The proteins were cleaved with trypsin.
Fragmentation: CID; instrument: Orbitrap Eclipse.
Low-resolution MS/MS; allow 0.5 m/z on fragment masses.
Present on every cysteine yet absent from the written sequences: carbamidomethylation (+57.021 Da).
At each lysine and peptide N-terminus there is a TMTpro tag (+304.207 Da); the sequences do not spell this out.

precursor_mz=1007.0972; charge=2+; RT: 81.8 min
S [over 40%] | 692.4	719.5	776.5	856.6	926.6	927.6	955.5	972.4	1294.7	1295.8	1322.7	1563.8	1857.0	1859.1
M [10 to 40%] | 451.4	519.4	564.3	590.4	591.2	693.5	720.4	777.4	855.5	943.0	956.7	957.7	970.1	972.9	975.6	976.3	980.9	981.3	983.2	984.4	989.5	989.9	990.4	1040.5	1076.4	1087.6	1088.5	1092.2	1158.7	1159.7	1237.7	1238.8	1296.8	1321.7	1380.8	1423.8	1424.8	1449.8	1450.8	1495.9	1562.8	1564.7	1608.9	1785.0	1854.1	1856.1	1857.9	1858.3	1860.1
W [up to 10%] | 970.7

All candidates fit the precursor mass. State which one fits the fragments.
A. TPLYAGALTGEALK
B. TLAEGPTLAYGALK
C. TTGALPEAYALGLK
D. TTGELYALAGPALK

(B)
The counts of b and y ions that match are 4 for A, 17 for B, 4 for C and 6 for D.

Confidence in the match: near certain, 99%
Fragment annotation: 451.4 (y_1), 564.3 (y_2), 692.4 (y_4), 926.6 (y_6), 1237.7 (y_9), 1294.7 (y_10), 1423.8 (y_11), 519.4 (b_2), 590.4 (b_3), 719.5 (b_4), 776.5 (b_5), 1087.6 (b_8), 1158.7 (b_9), 1321.7 (b_10), 1449.8 (b_12), 1562.8 (b_13), 855.5 (y_5 or b_6-H2O), 591.2 (b_3 isotope), 693.5 (y_4 isotope), 720.4 (b_4 isotope)